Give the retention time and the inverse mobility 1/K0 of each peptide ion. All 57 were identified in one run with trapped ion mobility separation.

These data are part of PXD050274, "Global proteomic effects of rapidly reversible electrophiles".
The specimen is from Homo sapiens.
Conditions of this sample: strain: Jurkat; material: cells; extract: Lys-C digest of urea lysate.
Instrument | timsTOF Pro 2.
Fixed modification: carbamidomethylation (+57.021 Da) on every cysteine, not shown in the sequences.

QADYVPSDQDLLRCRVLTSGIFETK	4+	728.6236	39.1	0.924
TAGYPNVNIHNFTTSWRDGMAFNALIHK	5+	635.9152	40.8	0.868
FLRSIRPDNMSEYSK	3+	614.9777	25.4	0.839
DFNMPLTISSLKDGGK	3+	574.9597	38.4	0.846
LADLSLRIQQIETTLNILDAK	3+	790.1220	50.4	0.997
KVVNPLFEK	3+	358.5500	26.3	0.714
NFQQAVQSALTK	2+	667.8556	34.5	0.930
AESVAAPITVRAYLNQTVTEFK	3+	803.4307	40.9	0.950
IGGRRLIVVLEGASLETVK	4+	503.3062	36.0	0.808
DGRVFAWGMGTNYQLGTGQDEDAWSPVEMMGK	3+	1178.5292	46.8	1.052
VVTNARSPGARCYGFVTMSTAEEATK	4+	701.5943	28.3	0.941
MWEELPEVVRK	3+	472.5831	32.9	0.735
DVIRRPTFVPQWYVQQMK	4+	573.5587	37.1	0.850
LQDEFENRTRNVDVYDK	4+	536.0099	24.7	0.792
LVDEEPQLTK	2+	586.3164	24.5	0.846
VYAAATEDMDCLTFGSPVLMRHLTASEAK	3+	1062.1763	40.0	1.124
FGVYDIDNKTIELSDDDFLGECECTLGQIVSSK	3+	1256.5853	47.6	1.127
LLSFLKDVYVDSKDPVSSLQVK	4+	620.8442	41.1	0.842
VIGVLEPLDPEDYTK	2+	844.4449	41.4	1.048
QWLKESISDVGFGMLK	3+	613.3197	41.0	0.850
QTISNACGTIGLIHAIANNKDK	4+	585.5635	33.5	0.842
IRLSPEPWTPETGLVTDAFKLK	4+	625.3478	42.0	0.899
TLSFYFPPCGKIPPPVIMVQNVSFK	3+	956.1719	47.9	0.995
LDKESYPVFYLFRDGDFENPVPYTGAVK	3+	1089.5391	44.9	1.061
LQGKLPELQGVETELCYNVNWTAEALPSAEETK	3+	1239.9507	44.7	1.118
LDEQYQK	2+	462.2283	16.0	0.746
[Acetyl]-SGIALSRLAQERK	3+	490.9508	29.5	0.744
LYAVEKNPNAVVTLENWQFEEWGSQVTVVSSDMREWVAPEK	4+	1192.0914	50.9	1.161
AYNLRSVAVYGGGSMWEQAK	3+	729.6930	35.1	0.966
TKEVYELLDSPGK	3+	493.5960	29.8	0.778
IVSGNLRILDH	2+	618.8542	29.5	0.912
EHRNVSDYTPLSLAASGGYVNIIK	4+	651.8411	39.4	0.928
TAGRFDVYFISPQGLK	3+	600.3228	38.3	0.810
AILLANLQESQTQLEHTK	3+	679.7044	34.4	0.927
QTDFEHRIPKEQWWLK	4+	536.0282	31.8	0.812
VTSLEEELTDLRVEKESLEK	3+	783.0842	36.7	0.956
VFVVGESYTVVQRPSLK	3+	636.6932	33.4	0.871
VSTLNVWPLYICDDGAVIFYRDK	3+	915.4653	47.9	1.063
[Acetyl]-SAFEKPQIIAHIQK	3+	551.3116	31.5	0.822
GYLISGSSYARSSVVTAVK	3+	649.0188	30.8	0.917
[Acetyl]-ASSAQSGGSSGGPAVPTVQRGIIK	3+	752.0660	29.7	0.952
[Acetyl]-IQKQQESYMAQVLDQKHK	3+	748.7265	28.3	0.959
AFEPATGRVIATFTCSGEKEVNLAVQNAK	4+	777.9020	39.8	0.976
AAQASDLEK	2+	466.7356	15.3	0.766
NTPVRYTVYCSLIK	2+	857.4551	32.0	1.059
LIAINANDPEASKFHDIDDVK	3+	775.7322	31.2	0.975
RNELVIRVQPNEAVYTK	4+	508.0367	27.9	0.812
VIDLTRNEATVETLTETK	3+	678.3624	33.8	0.903
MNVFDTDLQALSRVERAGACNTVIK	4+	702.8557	41.1	0.859
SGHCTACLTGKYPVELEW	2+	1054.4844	37.1	1.168
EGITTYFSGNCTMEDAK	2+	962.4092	34.0	1.094
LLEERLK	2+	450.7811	21.0	0.799
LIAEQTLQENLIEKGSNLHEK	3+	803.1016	32.1	1.003
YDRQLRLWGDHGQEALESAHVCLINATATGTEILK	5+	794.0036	39.8	1.007
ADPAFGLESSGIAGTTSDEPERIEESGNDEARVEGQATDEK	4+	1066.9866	33.0	1.041
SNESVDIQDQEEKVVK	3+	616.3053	24.9	0.848
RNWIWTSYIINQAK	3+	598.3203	39.4	0.854